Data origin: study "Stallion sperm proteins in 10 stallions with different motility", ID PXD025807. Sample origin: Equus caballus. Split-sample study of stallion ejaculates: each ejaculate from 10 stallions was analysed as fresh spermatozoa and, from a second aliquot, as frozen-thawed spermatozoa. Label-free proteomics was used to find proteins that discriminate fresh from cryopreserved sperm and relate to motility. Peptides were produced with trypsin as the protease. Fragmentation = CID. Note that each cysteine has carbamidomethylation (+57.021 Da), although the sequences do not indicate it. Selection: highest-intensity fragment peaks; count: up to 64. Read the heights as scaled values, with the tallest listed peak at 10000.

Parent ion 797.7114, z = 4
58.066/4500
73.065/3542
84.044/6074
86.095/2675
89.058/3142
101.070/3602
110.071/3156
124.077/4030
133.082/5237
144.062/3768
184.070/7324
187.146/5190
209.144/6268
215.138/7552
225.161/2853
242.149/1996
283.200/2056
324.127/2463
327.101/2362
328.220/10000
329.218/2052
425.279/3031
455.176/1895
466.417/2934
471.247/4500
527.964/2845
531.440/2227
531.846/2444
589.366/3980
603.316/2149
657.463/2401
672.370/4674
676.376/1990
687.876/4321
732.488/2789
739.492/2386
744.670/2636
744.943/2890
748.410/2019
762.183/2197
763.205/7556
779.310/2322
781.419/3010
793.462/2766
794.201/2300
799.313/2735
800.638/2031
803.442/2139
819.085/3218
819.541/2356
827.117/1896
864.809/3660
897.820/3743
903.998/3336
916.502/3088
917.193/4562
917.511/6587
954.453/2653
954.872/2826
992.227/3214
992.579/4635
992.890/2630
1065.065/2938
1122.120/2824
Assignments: y5 (603.316); y7 (803.442); y19++ (1065.065); y25+++ (916.502); b2 (215.138); b3 (328.220); a2 (187.146); p-NH3++++ (793.462); imm E-H2O (84.044); imm L/I (86.095); imm Q (101.070); imm H (110.071)
Best match: TLLLGVLHVLDALLVHIEGHLQSLATQQR
Match confidence: tentative, 60%
Runners-up: none
Observed mass: 3186.816 Da